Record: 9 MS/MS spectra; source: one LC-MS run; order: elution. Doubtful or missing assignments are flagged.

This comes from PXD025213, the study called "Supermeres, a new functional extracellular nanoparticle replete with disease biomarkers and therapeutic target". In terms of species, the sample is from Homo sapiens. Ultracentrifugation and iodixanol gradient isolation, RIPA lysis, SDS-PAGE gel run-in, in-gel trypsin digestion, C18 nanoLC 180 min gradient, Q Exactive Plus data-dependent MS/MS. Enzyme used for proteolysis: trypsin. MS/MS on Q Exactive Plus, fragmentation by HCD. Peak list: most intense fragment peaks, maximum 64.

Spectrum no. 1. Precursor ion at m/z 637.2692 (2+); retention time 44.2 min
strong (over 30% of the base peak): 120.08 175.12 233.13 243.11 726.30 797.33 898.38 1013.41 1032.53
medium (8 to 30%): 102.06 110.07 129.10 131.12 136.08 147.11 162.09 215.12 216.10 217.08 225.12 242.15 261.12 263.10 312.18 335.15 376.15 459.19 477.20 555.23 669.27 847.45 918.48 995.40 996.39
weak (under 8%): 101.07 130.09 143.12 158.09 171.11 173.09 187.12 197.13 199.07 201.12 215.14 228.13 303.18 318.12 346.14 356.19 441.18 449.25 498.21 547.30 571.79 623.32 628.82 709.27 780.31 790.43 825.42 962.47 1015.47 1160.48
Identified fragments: 175.12 y1 +R, 335.15 y2 +C[Carbamidomethyl], 498.21 y3 +Y, 555.23 y4 +G, 669.27 y5 +N, 726.30 y6 +G, 797.33 y7 +A, 898.38 y8 +T, 1013.41 y9 +D, 1160.48 y10 +F, 261.12 b2 +[Acetyl]-AF, 376.15 b3 +D, 477.20 b4 +T, 158.09 y1-NH3, 318.12 y2-NH3, 709.27 y6-NH3, 780.31 y7-NH3, 441.18 y8-NH3 2+, 995.40 y9-H2O, 996.39 y9-NH3, 243.11 b2-H2O, 459.19 b4-H2O, 233.13 a2, 173.09 int. TA, 199.07 int. DT-H2O, 217.08 int. DT, 263.10 int. FD, 120.08 immonium F, 136.08 immonium Y
Candidate: [Acetyl]-AFDTAGNGYC[Carbamidomethyl]R
Confidence in the match: high, 85%
PTMs: acetylation on the N-terminus and carbamidomethylation on C10 | Theoretical neutral mass: 1272.5193 Da | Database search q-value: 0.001 | Source protein: Fatty acid synthase (FASN, P49327) | Protein's organism: Homo sapiens

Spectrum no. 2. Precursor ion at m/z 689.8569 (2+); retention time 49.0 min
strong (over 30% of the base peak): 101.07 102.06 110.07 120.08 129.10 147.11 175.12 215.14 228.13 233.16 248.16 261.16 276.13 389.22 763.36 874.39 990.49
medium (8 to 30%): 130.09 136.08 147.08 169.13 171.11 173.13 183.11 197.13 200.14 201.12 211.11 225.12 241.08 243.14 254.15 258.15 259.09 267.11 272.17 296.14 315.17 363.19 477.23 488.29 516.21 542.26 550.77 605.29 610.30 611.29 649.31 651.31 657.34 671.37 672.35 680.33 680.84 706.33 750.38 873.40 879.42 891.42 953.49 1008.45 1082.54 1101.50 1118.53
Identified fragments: 147.11 y1 +K, 248.16 y2 +T, 363.19 y3 +N[Deamidated], 477.23 y4 +N, 605.29 y6 +GA, 706.33 y7 +T, 763.36 y8 +G, 891.42 y9 +Q, 990.49 y10 +V, 261.16 b2 +LF, 389.22 b3 +Q, 488.29 b4 +V, 129.10 y1-H2O, 130.09 y1-NH3, 873.40 y9-H2O, 874.39 y9-NH3, 550.77 y11-H2O 2+, 233.16 a2, 200.14 int. QV-CO, 228.13 int. QV, 276.13 int. FQ, 101.07 immonium Q, 120.08 immonium F
Candidate: LFQVQGTGANN[Deamidated]TK
Confidence in the match: high, 95%
PTMs: deamidation on N11 | Theoretical neutral mass: 1377.6888 Da | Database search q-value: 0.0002 | Source protein: Villin-1 (VIL1, P09327) | Protein's organism: Homo sapiens

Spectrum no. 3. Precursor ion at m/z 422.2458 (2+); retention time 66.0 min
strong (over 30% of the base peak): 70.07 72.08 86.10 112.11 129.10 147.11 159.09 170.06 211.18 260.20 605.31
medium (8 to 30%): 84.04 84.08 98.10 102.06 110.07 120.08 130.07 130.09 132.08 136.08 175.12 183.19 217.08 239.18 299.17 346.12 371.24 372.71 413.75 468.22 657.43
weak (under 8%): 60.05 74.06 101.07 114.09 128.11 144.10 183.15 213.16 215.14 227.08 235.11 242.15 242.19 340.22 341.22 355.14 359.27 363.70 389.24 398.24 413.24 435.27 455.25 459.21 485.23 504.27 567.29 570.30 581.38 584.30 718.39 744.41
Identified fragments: 147.11 y1 +K, 260.20 y2 +L, 389.24 y3 +E, 504.27 y4 +D, 605.31 y5 +T, 718.39 y6 +L, 239.18 b2 +[Delta:H(2)C(2)]-VL, 340.22 b3 +T, 455.25 b4 +D, 584.30 b5 +E, 129.10 y1-H2O, 130.09 y1-NH3, 242.19 y2-H2O, 98.10 a1, 211.18 a2, 413.24 parent-H2O 2+, 215.14 int. LT, 217.08 int. TD, 346.12 int. TDE, 459.21 int. LTDE, 72.08 immonium V, 74.06 immonium T, 84.04 immonium E-H2O, 84.08 immonium K-NH3, 86.10 immonium L/I, 102.06 immonium E
Candidate: [Delta:H(2)C(2)]-VLTDELK
Confidence in the match: moderate, 80%

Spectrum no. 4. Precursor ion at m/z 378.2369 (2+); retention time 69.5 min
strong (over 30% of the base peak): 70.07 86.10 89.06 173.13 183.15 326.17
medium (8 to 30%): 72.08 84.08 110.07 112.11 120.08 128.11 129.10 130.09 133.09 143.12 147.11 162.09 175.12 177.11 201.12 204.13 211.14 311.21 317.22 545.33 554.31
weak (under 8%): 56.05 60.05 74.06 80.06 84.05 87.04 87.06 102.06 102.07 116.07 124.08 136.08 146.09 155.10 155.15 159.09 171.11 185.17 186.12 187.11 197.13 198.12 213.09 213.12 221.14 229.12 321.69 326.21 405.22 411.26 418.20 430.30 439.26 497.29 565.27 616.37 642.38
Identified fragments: 147.11 y1 +K, 204.13 y2 +G, 317.22 y3 +L, 430.30 y4 +L, 545.33 y5 +D, 616.37 y6 +A, 211.14 b2 +[Delta:H(2)C(2)]-LA, 326.17 b3 +D, 439.26 b4 +L, 129.10 y1-H2O, 130.09 y1-NH3, 186.12 y2-H2O, 187.11 y2-NH3, 112.11 a1, 183.15 a2, 411.26 a4, 84.08 immonium K-NH3, 86.10 immonium L/I
Candidate: [Delta:H(2)C(2)]-LADLLGK
Confidence in the match: high, 90%
PTMs: an acetaldehyde adduct on the N-terminus | Theoretical neutral mass: 754.4589 Da | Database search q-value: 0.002 | Source protein: Cytoplasmic dynein 1 heavy chain 1 (DYNC1H1, Q14204) | Protein's organism: Homo sapiens

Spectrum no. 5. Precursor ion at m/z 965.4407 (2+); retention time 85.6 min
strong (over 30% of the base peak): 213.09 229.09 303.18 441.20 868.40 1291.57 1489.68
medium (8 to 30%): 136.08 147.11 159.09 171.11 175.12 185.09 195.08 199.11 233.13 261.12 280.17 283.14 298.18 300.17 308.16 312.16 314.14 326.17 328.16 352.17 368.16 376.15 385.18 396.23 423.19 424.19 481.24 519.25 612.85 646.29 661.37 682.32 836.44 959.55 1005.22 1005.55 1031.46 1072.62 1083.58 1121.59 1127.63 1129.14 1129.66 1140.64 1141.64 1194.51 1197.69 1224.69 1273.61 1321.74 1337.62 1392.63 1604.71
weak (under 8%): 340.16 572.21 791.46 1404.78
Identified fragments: 175.12 y1 +R, 303.18 y2 +Q, 519.25 y4 +TD, 682.32 y5 +Y, 868.40 y6 +W, 1031.46 y7 +Y, 1194.51 y8 +Y, 1291.57 y9 +P, 646.29 y9 2+, 1392.63 y10 +T, 1489.68 y11 +P, 1604.71 y12 +D, 213.09 b2 +[Delta:H(2)C(2)]-EG, 326.17 b3 +I, 441.20 b4 +D, 195.08 b2-H2O, 308.16 b3-H2O, 423.19 b4-H2O, 185.09 a2, 298.18 a3, 171.11 int. GI, 199.11 int. PT, 233.13 int. PY-CO, 261.12 int. PY, 314.14 int. DPT, 424.19 int. PYY, 136.08 immonium Y, 159.09 immonium W
Candidate: [Delta:H(2)C(2)]-EGIDPTPYYWYTDQR
Confidence in the match: moderate, 80%

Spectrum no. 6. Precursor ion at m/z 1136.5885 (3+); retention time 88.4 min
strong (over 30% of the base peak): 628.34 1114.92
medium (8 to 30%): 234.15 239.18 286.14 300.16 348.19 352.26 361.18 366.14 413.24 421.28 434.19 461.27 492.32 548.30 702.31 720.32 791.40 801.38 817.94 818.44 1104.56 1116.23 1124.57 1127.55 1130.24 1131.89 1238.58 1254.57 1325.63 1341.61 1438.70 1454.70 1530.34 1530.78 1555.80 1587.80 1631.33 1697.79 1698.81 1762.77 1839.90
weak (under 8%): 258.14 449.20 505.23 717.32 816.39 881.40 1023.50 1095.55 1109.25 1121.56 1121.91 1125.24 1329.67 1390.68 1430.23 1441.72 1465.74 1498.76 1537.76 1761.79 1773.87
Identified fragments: 234.15 y2 +SK, 348.19 y3 +N, 461.27 y4 +L, 548.30 y5 +S, 1023.50 y10, 818.44 y15 2+, 1441.72 y26 2+, 300.16 b3 +GIE, 413.24 b4 +I, 1329.67 b24 2+, 1530.78 b28 2+, 1587.80 b29 2+ +N, 1631.33 b30 2+ +S, 1465.74 b27-NH3 2+
Candidate: GIEILTDM[Oxidation]SRPVELSDRETLLN[Deamidated]SATTSLNSK
Confidence in the match: low, 40%

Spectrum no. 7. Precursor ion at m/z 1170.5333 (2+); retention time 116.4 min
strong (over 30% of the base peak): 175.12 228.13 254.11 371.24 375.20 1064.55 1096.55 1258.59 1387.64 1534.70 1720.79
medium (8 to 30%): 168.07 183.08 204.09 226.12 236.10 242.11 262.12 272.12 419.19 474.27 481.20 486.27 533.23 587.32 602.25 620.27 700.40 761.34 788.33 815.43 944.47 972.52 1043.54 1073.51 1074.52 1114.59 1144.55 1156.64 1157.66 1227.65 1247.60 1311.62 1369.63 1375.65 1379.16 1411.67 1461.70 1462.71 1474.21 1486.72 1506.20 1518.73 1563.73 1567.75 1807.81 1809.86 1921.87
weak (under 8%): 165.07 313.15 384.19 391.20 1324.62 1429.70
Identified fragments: 175.12 y1 +R, 371.24 y3 +PV, 486.27 y4 +D, 587.32 y5 +T, 700.40 y6 +L, 815.43 y7 +D, 944.47 y8 +E, 1073.51 y9 +E, 1144.55 y10 +A, 1258.59 y11 +N, 1387.64 y12 +E, 1534.70 y13 +F, 1720.79 y14 +W, 1807.81 y15 +S, 1921.87 y16 +N, 272.12 b3 +[Acetyl]-ASA, 419.19 b4 +F, 533.23 b5 +N, 620.27 b6 +S, 1369.63 y12-H2O, 183.08 b2-H2O, 254.11 b3-H2O, 602.25 b6-H2O, 788.33 b7-H2O, 391.20 a4, 262.12 int. FN
Candidate: [Acetyl]-ASAFNSWFENAEEDLTDPVR
Confidence in the match: high, 85%
PTMs: acetylation on the N-terminus | Theoretical neutral mass: 2339.0342 Da | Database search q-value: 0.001 | Source protein: Spectrin alpha chain, non-erythrocytic 1 (SPTAN1, Q13813) | Protein's organism: Homo sapiens

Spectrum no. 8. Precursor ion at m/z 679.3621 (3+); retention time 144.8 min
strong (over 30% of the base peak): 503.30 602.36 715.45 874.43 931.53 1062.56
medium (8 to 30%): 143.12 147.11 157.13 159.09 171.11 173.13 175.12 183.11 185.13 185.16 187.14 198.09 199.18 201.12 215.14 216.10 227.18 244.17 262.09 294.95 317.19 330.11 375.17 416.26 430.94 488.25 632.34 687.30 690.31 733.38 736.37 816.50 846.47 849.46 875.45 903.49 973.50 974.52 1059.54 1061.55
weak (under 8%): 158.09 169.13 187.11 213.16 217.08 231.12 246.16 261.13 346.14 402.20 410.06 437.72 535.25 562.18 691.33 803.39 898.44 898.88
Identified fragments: 175.12 y1 +R, 246.16 y2 +A, 317.19 y3 +A, 416.26 y4 +V, 503.30 y5 +S, 602.36 y6 +V, 715.45 y7 +L, 816.50 y8 +T, 931.53 y9 +D, 1062.56 y10 +M, 262.09 b2 +M[Oxidation]N, 375.17 b3 +I, 690.31 b6 +SEV, 803.39 b7 +L, 874.43 b8 +A, 973.50 b9 +V, 158.09 y1-NH3, 198.09 b2-CH4SO, 143.12 int. AV-CO, 157.13 int. LA-CO, 171.11 int. AV, 173.13 int. IS-CO, 183.11 int. IS-H2O, 185.13 int. LA, 185.16 int. VL-CO, 187.11 int. VS, 187.14 int. TL-CO, 201.12 int. IS, 213.16 int. VL, 215.14 int. TL, 217.08 int. SE, 231.12 int. VM, 346.14 int. VMD
Candidate: M[Oxidation]NISEVLAVMDTLVSVAAR selected as M+1
Confidence in the match: very high, 99%
PTMs: oxidation on M1 | Theoretical neutral mass: 2034.0489 Da | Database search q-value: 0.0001 | Source protein: Zinc finger ZZ-type and EF-hand domain-containing protein 1 (ZZEF1, O43149) | Protein's organism: Homo sapiens

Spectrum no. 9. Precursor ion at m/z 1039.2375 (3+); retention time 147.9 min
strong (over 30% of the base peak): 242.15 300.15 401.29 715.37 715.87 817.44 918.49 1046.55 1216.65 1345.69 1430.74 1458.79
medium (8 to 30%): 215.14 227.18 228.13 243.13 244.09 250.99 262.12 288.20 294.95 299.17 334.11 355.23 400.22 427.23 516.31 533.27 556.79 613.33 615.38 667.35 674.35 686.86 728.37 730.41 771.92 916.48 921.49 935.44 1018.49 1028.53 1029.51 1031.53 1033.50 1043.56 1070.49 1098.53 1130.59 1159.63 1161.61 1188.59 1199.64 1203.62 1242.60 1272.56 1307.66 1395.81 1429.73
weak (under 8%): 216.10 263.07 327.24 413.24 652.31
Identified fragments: 288.20 y2 +IR, 401.29 y3 +I, 516.31 y4 +D, 615.38 y5 +V, 730.41 y6 +D, 817.44 y7 +S, 918.49 y8 +T, 1046.55 y9 +Q, 1159.63 y10 +L, 1216.65 y11 +G, 1345.69 y12 +E, 1458.79 y13 +L, 242.15 b3 +IAG, 355.23 b4 +I, 674.35 b7 +TAM[Oxidation], 1043.56 b10 +LQQ, 1130.59 b11 +S, 1429.73 b14 +LEG, 400.22 y7-H2O 2+, 1028.53 y9-H2O, 1029.51 y9-NH3, 1199.64 y11-NH3, 327.24 a4, 215.14 int. IT, 216.10 int. QS, 227.18 int. LL, 243.13 int. LE, 299.17 int. GLQ, 300.15 int. LEG, 413.24 int. LEGL, 1430.74 b14 isotope
Candidate: IAGITAM[Oxidation]LQQSLEGLLLEGLQTSDVDIIR selected as M+2
Confidence in the match: very high, 99%
PTMs: oxidation on M7 | Theoretical neutral mass: 3112.6690 Da | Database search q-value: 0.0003 | Source protein: Conserved oligomeric Golgi complex subunit 2 (COG2, Q14746) | Protein's organism: Homo sapiens